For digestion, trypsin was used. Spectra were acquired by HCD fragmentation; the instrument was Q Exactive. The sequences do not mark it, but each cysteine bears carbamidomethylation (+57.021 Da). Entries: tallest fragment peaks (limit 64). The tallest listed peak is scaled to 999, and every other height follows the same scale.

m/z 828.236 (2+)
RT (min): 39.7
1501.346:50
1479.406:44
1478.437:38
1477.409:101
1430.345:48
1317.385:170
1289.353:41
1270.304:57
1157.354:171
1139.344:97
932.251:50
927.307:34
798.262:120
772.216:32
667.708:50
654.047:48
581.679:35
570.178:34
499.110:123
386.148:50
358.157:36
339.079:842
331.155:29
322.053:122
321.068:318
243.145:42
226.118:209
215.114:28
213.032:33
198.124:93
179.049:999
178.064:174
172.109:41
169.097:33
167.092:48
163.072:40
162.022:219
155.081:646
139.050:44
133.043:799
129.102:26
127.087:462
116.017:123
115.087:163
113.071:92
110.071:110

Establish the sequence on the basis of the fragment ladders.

Taking the precursor at m/z 828.236 with its charge of 2+, we get a neutral mass of 1654.457 Da.

Reading from the C-terminal end, the y series starts at water plus a proton (19.018):
y1 179.049: +160.031 = C(+57.02)
y2 339.079: +160.030 = C(+57.02)
y3 499.110: +160.031 = C(+57.02)
y? 1270.304: +771.194 = an unresolved gap
y? 1430.345: +160.041 = C(+57.02)
What remains between the final y ion and the whole peptide (MH+)? 225.12 = perhaps P + Q (order unknown)

Here is the b series, read from the N-terminus and starting from a proton (1.007):
b2 155.081: +154.074 = perhaps G + P (order unknown)
b3 226.118: +71.037 = A
b4 386.148: +160.030 = C(+57.02)
b? 798.262: +412.114 = an unresolved gap
b? 927.307: +129.045 = E
b? 1157.354: +230.047 = maybe D + D
b? 1317.385: +160.031 = C(+57.02)
b? 1477.409: +160.024 = C(+57.02)
Final b -> MH+ less water: 160.05 = C(+57.02)

That gives [154.074 Da]AC[412.114 Da]E[230.047 Da]CCC; these steps do not settle the rest.

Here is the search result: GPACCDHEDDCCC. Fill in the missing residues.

154.074: GP, 154.074 by calculation
412.114: C(+57.02)DH, 412.117 by calculation
230.047: DD, 230.054 by calculation
The peptide's calculated mass is 1654.457 Da.

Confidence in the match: 0.99
Marked peaks:
imm. H 110.07
a2 127.09
imm. C(cam) 133.04
b2 155.08
PA internal 169.10
y1 179.05
a3 198.12
b3 226.12
y2-H2O 321.07
y2 339.08
b4 386.15
y3 499.11
b10-H2O 2+ 570.18
b7 798.26
b8 927.31
b10-H2O 1139.34
b10 1157.35
y9 1270.30
b11 1317.39
y10 1430.35
b12 1477.41